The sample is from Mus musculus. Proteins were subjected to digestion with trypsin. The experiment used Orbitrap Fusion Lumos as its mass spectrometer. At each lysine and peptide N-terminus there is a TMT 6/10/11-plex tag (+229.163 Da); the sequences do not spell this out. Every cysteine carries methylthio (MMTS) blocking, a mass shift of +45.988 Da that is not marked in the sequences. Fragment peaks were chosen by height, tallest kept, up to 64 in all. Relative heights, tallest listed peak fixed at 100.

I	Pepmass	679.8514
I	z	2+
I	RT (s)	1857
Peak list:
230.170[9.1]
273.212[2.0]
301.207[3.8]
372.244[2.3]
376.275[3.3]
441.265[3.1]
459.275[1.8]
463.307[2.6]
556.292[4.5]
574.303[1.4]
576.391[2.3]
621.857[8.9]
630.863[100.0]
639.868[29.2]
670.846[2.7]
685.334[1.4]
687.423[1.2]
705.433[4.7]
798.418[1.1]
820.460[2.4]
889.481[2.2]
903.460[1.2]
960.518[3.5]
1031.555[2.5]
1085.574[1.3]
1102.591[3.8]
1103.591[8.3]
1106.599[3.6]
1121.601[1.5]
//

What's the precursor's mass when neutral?
With 1.00728 as the proton mass, (m/z − 1.00728) × 2 = 1357.688 Da.

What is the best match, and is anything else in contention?
1. AAS[+79.9663]DELSK (confidence 99%)

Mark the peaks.
230.17: intact tag, 273.21: a1, 301.21: b1, 372.24: b2, 376.28: y1, 441.27: b3-H3PO4, 463.31: y2, 556.29: b4-H3PO4, 576.39: y3, 630.86: p-H3PO4++, 670.85: p-H2O++, 685.33: b5-H3PO4, 687.42: y4-H2O, 705.43: y4, 798.42: b6-H3PO4, 820.46: y5, 889.48: y6-H3PO4, 960.52: y7-H3PO4

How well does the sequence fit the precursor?
The calculated m/z equals 679.8521; accordingly, the error equals -1.0 ppm.

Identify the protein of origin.
Vinculin (Vcl, Q64727), residues 785 to 792.